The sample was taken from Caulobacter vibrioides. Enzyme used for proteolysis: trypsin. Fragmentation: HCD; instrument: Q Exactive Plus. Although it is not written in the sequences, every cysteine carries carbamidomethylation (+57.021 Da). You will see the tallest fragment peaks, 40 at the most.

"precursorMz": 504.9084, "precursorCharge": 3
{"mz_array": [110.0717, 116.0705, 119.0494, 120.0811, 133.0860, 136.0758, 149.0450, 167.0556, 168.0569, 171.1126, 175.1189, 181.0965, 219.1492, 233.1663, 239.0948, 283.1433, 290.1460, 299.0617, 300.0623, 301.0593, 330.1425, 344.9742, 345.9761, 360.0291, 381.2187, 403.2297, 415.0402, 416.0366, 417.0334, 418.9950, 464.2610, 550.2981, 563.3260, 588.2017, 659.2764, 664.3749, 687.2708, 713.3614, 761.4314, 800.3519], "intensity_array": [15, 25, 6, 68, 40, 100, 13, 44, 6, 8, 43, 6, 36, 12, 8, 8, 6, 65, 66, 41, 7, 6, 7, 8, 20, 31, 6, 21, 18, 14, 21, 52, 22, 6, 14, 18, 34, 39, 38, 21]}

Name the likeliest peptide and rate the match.
VDHDGYIYFIDR
Est. probability: 0.99
Lower-ranked matches: none

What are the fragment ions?
175.1189 (y1); 290.1460 (y2); 403.2297 (y3); 550.2981 (y4); 713.3614 (y5); 687.2708 (b6); 800.3519 (b7); 659.2764 (a6); 110.0717 (immonium H); 120.0811 (immonium F); 136.0758 (immonium Y)
Probable co-eluting peptide: FVPTVFAAR, charge 2, m/z 504.29; its peaks: 464.2610 (y4); 563.3260 (y5); 664.3749 (y6); 761.4314 (y7)